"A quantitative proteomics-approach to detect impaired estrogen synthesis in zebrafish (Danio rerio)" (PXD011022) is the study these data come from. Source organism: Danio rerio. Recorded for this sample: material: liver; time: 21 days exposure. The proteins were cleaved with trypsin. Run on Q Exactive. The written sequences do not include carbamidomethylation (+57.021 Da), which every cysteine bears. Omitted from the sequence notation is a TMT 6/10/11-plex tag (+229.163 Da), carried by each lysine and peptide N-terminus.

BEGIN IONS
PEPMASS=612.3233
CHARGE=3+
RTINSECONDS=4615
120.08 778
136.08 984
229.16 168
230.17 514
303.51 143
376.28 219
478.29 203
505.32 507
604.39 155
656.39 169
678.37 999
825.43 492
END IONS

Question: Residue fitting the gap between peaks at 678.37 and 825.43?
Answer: The peaks are 147.06 apart, matching phenylalanine (F) with residue mass 147.07.

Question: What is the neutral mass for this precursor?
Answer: Subtract 1.00728 from the m/z and multiply the result by 3: 1833.948 Da.

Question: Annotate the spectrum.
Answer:
376.28 → y1
505.32 → y2
604.39 → y3
478.29 → b2
678.37 → b4
825.43 → b5
120.08 → imm F
136.08 → imm Y
230.17 → intact tag

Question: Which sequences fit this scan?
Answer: TFAEFYQDVEK (confidence 0.99)

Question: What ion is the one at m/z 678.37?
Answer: The identity of the m/z 678.37 peak is b4: the first 4 residues (TFAE), charge 1+.

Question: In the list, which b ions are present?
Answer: b2, b4 and b5.